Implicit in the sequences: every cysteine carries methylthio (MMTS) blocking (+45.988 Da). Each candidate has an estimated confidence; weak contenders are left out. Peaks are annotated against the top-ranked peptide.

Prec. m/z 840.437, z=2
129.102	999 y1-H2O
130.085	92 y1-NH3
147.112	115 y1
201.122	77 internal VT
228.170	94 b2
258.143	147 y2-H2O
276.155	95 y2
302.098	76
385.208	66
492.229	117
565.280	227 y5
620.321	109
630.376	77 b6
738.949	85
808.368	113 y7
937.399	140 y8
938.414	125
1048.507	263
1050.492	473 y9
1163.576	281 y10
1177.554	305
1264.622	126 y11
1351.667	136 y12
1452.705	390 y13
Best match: KVTSTLLEQDTSTEK
Certainty: near certain, 99%
Modified residues: none | Formula: C70H122N18O29 | Calculated mass: 1678.8625 Da | Intensity explained: 76% | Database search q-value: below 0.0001 | Protein: Proteasome subunit alpha type-3 (PRE9, P23638) | Location: 51-65 | Protein's organism: Saccharomyces cerevisiae | Neutral mass: 1678.859 Da

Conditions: Organism of origin: Saccharomyces cerevisiae. Recorded for this sample: material: whole cell lysate, affinity pulldown eluate; medium: YPD; time: mid-exponential phase. Peptides were generated by digestion with trypsin. Mass spectrometer used: Q Exactive.